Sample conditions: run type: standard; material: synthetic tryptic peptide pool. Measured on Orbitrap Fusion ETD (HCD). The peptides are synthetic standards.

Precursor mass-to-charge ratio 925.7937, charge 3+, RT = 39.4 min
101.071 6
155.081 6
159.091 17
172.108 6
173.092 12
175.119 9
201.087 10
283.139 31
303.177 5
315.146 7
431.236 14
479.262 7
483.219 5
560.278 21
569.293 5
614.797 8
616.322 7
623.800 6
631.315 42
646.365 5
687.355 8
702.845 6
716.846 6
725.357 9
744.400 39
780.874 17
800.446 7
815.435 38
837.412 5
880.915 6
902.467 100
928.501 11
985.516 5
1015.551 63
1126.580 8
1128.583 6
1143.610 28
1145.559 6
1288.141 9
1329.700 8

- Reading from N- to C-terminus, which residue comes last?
  R, arginine.

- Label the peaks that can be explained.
  175.12 y1, 303.18 y2, 431.24 y3, 560.28 y4, 631.32 y5, 744.40 y6, 815.44 y7, 902.47 y8, 1015.55 y9, 1143.61 y10, 1329.70 y11, 1288.14 y23++, 201.09 b2, 483.22 b5, 1128.58 b11, 880.92 b16++, 1126.58 y10-NH3, 173.09 a2, 155.08 int PG, 283.14 int PGQ, 315.15 int WQ, 479.26 int PGQPV, 616.32 int PGQPVH, 646.37 int PVHALQ, 101.07 Q immonium, 159.09 W immonium

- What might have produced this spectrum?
  AEPGQPVHALQGC[+57.0215]TWQLSALAEQQR, secure, 99%

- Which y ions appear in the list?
  y1, y2, y3, y4, y5, y6, y7, y8, y9, y10, y11 and y23.

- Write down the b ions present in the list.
  b2, b5, b11 and b16.